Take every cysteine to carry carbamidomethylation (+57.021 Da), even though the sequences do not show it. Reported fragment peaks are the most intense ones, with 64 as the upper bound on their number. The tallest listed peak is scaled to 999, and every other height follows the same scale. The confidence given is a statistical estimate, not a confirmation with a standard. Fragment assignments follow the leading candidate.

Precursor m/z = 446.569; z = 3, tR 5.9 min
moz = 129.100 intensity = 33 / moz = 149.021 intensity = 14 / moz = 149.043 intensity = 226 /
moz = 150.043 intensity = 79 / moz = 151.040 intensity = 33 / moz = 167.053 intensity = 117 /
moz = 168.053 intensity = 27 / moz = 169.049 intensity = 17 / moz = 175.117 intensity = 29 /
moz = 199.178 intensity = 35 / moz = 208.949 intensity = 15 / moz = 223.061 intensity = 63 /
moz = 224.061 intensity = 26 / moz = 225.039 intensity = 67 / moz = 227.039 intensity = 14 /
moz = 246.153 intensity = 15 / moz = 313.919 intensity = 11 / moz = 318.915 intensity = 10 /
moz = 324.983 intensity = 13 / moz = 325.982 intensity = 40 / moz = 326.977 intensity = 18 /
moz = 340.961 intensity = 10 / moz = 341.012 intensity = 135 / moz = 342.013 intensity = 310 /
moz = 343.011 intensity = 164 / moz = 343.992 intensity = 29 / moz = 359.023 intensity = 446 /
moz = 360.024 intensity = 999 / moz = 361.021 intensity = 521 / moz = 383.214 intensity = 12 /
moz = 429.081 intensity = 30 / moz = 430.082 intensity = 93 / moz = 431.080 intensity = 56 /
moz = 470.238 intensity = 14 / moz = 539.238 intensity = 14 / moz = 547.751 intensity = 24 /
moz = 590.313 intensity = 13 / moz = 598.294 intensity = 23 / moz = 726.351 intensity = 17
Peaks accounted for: [(175.117, "y1"), (246.153, "y2"), (383.214, "y3"), (470.238, "y4"), (598.294, "y5"), (726.351, "y6"), (547.751, "y9-NH3++"), (199.178, "a2")]
Sequence: LLQEQQQSHAR - 90%
Formula: C55H92N20O19
Monoisotopic mass: 1336.6848 Da
Intensity explained: 4%
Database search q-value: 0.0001
Order not shown by the fragments: L1-Q5

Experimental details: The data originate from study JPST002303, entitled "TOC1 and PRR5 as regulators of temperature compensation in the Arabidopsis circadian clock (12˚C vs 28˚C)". The sample was obtained from Arabidopsis thaliana. The digestion used trypsin. These are HCD spectra acquired on Orbitrap Exploris 480.